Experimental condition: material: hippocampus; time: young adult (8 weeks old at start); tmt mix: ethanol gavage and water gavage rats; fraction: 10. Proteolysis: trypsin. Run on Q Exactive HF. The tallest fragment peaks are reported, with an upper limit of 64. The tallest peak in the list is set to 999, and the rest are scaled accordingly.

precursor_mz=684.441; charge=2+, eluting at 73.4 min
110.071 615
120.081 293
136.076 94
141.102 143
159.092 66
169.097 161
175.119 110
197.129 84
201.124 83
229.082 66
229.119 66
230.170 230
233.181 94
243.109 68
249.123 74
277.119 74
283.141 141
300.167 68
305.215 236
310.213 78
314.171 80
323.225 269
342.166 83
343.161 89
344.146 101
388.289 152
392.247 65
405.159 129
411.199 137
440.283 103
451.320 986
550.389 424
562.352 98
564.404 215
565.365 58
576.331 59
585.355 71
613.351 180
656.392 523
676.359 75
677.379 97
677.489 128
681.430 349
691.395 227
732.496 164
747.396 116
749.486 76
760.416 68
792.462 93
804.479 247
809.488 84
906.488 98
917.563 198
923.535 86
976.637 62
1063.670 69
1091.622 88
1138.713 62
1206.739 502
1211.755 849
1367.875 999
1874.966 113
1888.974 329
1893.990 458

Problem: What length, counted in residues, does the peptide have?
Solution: Length: 7 residues.

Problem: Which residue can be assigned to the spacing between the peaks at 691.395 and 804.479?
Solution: The residue mass of leucine or isoleucine (L/I) is 113.084, which matches the gap of 113.084.

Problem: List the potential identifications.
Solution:
  (tmtpro)-SGLELLK(tmtpro) (firm)

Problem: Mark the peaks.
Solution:
intact tag	305.215
b1	392.247
y1	451.320
b3	562.352
y2	564.404
y3	677.489
b4	691.395
b5	804.479
b6	917.563
y6	976.637
p	1367.875

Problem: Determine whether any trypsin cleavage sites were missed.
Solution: None were missed.

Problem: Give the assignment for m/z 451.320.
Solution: Identity of m/z 451.320: y1 - the last residue (K), charge 1+.

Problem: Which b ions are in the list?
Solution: b1, b3, b4, b5 and b6.